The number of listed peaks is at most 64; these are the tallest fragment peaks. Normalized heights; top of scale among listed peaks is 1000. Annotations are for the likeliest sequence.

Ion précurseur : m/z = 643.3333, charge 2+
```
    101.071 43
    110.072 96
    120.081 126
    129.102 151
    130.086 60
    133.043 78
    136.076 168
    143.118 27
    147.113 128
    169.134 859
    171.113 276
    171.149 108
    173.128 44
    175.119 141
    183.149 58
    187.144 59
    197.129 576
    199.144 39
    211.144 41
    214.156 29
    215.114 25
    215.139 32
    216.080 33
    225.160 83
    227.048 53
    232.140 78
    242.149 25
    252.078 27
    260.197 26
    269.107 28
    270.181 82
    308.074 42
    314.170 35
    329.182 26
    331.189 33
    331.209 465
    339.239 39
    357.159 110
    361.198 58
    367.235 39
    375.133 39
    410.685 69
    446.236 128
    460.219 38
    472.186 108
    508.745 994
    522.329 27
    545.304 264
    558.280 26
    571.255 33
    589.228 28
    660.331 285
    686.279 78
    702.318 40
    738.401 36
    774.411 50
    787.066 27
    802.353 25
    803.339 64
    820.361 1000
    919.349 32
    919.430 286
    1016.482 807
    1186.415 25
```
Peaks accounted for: 133.043 = Imm-C(cam) | 143.118 = a2 | 169.134 = int(VP-CO) | 171.113 = b2 | 175.119 = y1 | 197.129 = int(VP) | 215.114 = y2-NH3 | 232.140 = y2 | 270.181 = b3 | 314.170 = int(VDV) | 331.209 = y3 | 339.239 = a4 | 357.159 = int(PVC[+57.0215]) | 367.235 = b4 | 375.133 = int(VC[+57.0215]D) | 410.685 = y7(2+) | 446.236 = y4 | 460.219 = y8(2+) | 472.186 = int(PVC[+57.0215]D) | 508.745 = y9(2+) | 545.304 = y5 | 558.280 = y10(2+) | 571.255 = int(PVC[+57.0215]DV) | 660.331 = y6 | 686.279 = int(PVC[+57.0215]DVD) | 802.353 = y7-H2O | 803.339 = y7-NH3 | 820.361 = y7 | 919.430 = y8 | 1016.482 = y9
ID: LGVPVC[+57.0215]DVDVGR, 99%
PTMs: carbamidomethylation on C6
Theoretical neutral mass: 1284.6496 Da
Precursor mass error: +1.9 ppm
Matched intensity: 79%
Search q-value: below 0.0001
Protein match: DEP domain-containing protein (zgc:152951, A0A8C4DD34)
Protein positions: 33-44
Protein's organism: Dicentrarchus labrax
Order taken from the database: L1-G2

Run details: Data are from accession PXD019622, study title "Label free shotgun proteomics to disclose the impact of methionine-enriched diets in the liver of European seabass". The sample was sourced from Dicentrarchus labrax. Conditions of this sample: material: liver; time: 85 days of feeding. The protease here was trypsin. The measurements were made on Q Exactive.